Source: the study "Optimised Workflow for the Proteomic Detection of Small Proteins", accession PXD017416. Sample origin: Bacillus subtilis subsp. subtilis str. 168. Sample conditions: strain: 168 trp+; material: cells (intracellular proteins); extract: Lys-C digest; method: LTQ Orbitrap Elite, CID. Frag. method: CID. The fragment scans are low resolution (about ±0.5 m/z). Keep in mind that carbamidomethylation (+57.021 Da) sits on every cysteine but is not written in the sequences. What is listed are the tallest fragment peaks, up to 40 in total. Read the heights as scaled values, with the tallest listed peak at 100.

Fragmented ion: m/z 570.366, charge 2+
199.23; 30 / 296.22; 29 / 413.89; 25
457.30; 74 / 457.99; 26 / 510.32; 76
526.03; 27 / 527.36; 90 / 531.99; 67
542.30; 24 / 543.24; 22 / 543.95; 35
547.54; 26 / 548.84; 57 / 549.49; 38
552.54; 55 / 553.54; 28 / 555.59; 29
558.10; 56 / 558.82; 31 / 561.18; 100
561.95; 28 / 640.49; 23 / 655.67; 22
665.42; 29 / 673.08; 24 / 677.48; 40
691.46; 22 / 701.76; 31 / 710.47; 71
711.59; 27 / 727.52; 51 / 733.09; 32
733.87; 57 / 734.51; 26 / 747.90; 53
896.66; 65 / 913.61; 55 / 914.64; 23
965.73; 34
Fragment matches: {"y4": 527.36, "y5": 640.49, "y6": 727.52, "y7++": 413.89, "y8": 913.61, "y8++": 457.30, "b7": 710.47, "b9": 965.73, "b3-H2O": 296.22, "a2": 199.23, "precursor-H2O++": 561.18, "b7 iso1": 711.59, "y8 iso1": 914.64}
Potential peptides:
- LISVSLPRVR 0.99
Modifications: none | Formula: C51H94N16O13 | Theoretical neutral mass: 1138.7186 Da | Intensity explained: 38% | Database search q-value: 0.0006 | Source protein: Large ribosomal subunit protein uL5 (rplE, P12877) | Species: Bacillus subtilis | Order taken from the database: R8-V9